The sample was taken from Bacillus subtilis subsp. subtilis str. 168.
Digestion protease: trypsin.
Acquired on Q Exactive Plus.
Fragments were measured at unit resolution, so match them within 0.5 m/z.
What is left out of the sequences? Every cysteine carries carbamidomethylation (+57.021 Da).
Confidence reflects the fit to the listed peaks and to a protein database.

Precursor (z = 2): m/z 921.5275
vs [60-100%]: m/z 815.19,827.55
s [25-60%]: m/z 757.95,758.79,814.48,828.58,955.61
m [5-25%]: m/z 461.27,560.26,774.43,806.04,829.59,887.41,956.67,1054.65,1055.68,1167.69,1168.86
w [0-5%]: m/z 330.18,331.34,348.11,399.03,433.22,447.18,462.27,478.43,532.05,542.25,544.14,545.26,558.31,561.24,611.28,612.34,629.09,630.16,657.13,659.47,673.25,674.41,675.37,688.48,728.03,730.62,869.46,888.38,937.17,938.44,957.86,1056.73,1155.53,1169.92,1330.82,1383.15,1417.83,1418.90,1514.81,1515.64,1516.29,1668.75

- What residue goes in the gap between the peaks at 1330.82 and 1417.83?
  Taking the difference yields 87.01, in agreement with serine (S), residue mass 87.03.

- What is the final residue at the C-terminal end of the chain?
  R (arginine).

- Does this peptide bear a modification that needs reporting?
  No, nothing to report.

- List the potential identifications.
  VDIPSYLVKPGQTIGVR [99%]

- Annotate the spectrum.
  * 673.25 = y6
* 730.62 = y7
* 827.55 = y8
* 955.61 = y9
* 1054.65 = y10
* 1167.69 = y11
* 1330.82 = y12
* 1417.83 = y13
* 1514.81 = y14
* 757.95 = y14 2+
* 814.48 = y15 2+
* 675.37 = b6
* 887.41 = b8
* 938.44 = y9-NH3
* 674.41 = y6 isotope
* 828.58 = y8 isotope
* 888.38 = b8 isotope
* 956.67 = y9 isotope
* 1055.68 = y10 isotope
* 1168.86 = y11 isotope
* 1418.90 = y13 isotope
* 1515.64 = y14 isotope

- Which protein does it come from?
  Small ribosomal subunit protein uS4 (rpsD, P21466), residues 126 to 142.

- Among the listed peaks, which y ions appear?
  y6, y7, y8, y9, y10, y11, y12, y13, y14 and y15.